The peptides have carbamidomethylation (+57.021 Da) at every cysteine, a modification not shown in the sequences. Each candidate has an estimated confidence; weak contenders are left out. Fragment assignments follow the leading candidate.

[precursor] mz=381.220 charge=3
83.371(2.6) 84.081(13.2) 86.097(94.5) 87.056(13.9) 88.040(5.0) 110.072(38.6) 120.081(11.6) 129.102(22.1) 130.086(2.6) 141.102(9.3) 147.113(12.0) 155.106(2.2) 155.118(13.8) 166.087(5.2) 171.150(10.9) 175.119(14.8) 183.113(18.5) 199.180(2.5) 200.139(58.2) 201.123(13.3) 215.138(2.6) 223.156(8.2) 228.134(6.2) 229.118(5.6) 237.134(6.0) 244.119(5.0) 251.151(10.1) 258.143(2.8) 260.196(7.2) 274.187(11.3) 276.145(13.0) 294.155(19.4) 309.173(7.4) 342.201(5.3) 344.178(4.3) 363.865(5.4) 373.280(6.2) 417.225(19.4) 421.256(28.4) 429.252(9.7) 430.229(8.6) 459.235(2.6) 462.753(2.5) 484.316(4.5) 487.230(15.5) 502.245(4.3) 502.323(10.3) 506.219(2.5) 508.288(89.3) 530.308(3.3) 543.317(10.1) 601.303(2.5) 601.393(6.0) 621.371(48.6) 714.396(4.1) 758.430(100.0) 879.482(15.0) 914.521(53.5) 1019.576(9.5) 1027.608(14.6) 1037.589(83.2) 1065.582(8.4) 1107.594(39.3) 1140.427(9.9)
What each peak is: y1 175.119; y2 274.187; y3 421.256; y4 508.288; y5 621.371; y6 758.430; y7++ 429.252; y8 914.521; y9 1027.608; b2 228.134; b6-NH3++ 309.173; a1 87.056; a2 200.139; int IS-H2O 183.113; int IS 201.123; int HI-CO 223.156; int VH 237.134; int HI 251.151; int GVH 294.155; Imm-L/I 86.097; Imm-H 110.072; Imm-F 120.081
Candidate: NLGVHISFVR - 0.99
Theoretical neutral mass: 1140.6404 Da | Explained intensity: 62% | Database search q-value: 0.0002 | Order not shown by the fragments: none

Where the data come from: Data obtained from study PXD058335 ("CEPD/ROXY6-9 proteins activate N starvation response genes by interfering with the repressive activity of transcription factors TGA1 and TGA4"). Sample source (organism): Arabidopsis thaliana. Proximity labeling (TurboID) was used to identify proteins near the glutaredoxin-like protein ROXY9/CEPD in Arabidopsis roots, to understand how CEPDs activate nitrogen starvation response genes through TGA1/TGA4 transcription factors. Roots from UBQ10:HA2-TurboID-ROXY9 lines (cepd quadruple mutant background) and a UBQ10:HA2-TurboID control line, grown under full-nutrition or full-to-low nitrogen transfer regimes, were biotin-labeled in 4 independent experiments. Sample conditions: strain: Col-0; material: root; treatment: biotin 150 µM, 1 h; extract: streptavidin pull-down of biotinylated proteins. Digestion of the proteins employed trypsin. Recorded on Q Exactive HF. Note that fragments of known charge are reported as if singly charged.